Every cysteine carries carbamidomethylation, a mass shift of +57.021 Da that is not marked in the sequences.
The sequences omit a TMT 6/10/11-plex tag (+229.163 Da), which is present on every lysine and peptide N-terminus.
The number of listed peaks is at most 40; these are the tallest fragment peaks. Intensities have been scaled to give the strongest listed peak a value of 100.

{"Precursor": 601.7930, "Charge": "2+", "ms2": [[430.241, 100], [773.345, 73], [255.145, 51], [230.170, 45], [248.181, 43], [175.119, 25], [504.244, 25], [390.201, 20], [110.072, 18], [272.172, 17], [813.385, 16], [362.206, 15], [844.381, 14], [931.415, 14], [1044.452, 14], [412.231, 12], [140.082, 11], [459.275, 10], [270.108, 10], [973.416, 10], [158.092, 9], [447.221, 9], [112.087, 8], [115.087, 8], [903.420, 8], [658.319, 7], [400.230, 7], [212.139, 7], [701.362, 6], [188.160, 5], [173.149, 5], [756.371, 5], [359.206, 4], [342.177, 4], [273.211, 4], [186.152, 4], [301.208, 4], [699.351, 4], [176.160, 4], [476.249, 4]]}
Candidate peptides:
1. CGGPGDASPR (0.99)
Mods: only the fixed ones
Formula: C45[13C]4H80N15[15N]O17S
Calculated mass: 1201.5713 Da
Share of listed intensity explained: 75%
Cleavages seen: 8 of 9
Species: Homo sapiens
Observed mass: 1201.571 Da
Order not shown by the fragments: P4-G5
What each peak is: 112.087 immonium R-NH3, 158.092 y1-NH3, 175.119 y1, 230.170 tag ion, 255.145 y2-NH3, 270.108 PGD internal, 272.172 y2, 342.177 y3-NH3, 359.206 y3, 362.206 a1, 390.201 b1, 412.231 y4-H2O, 430.241 y4, 447.221 b2, 476.249 a3, 504.244 b3, 658.319 b5, 756.371 y8, 773.345 b6, 813.385 y9, 844.381 b7, 903.420 a8, 931.415 b8

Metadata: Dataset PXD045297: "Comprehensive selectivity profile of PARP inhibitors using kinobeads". The sample was sourced from Homo sapiens. The sample: material: lysate mix of HEK293, K-562, HepG2 cells and placenta; method: kinobeads pull-down, TMT labelled. The enzyme used for digestion was trypsin.